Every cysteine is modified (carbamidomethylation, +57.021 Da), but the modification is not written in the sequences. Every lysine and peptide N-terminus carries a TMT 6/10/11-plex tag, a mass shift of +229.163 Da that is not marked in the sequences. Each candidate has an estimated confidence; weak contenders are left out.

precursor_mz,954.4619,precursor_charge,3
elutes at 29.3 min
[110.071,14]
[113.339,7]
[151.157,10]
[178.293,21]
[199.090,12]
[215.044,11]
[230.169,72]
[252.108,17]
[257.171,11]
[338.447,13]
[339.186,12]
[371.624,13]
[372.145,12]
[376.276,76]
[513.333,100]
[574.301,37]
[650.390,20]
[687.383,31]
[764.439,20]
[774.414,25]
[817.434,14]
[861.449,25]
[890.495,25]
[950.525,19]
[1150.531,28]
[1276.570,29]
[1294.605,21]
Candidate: SEQLSSSSDGSLESCQSVNHHK
ID confidence: 99%
Mods: only the fixed ones; Elemental formula: C110[13C]8H191N33[15N]2O45S; Backbone bonds with an ion: 11 of 21; Source protein: Sentrin-specific protease 7 (Senp7, Q8BUH8); Residues: 192-213; Species: Mus musculus
Annotation: y2 513.333; y1 376.276; whole tag 230.169; b3 574.301; b4 687.383; b11-18 1276.570; b9 1150.531; b5 774.414; b6 861.449; b11 1294.605; y3 650.390; y4 764.439; y6 950.525; internal-NH 252.108; imm H 110.071; y2^2 257.171

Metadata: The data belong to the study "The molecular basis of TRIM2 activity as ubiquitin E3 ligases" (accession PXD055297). Species in the dataset: Homo sapiens and Mus musculus. Cleavage enzyme: trypsin. Fragmentation type: HCD.